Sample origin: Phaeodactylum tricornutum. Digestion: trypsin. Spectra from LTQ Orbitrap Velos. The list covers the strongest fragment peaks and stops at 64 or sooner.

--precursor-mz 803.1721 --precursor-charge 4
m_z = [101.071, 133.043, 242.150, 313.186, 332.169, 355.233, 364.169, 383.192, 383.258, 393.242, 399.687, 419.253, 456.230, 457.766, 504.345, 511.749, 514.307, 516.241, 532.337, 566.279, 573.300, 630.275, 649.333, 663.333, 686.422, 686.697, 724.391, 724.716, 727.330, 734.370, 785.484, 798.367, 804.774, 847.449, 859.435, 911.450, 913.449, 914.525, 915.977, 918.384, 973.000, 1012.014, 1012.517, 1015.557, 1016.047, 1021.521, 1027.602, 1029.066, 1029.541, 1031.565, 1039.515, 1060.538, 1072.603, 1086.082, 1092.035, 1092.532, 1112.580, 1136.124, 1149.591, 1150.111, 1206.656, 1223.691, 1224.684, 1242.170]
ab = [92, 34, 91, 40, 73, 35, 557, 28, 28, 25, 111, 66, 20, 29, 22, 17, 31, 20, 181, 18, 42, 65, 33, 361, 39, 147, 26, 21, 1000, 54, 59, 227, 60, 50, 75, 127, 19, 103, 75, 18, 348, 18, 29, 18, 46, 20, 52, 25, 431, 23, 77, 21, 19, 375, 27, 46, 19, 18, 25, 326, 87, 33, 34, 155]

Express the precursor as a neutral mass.
3208.659 Da, i.e. (m/z − 1.00728) × 4.

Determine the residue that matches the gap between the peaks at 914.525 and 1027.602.
The gap equals 113.077 and corresponds to leucine or isoleucine (L/I), which has a residue mass of 113.084.

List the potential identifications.
(itraq8)-NLPGVELC(cam)C(cam)VDRLNLLQLAPGGHM(ox)GR
Certainty: secure
Alternatives: n/a

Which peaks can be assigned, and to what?
101.071 (Imm-Q); 133.043 (Imm-C(cam)); 242.150 (internal-LQ); 313.186 (internal-QLA); 332.169 (y7-CH4SO++); 355.233 (internal-LLQ); 364.169 (y7++); 383.192 (internal-PGVE); 399.687 (y8++); 419.253 (b1); 456.230 (y9++); 504.345 (a2); 511.749 (y10-NH3++); 532.337 (b2); 566.279 (y6-CH4SO); 630.275 (y6); 663.333 (y7-CH4SO); 727.330 (y7); 734.370 (y8-CH4SO); 785.484 (b5); 798.367 (y8); 847.449 (y9-CH4SO); 859.435 (b12++); 911.450 (y9); 914.525 (b6); 915.977 (b13++); 973.000 (b14++); 1012.014 (y18++); 1012.517 (b25+++); 1027.602 (b7); 1029.541 (b15++); 1039.515 (y10); 1086.082 (b16++); 1092.035 (y19++); 1092.532 (y19++ 13C); 1150.111 (b17++); 1206.656 (b18++); 1242.170 (b19++)

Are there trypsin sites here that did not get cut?
Cleavage was missed after R12, for a total of 1.

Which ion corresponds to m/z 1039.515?
m/z 1039.515 is assigned as y10, that is, the last 10 residues (QLAPGGHMGR), charge 1+.

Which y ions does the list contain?
y6, y7, y8, y9, y10, y18 and y19.

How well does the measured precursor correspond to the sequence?
The m/z calculates to 803.1716, so the error is +0.6 ppm.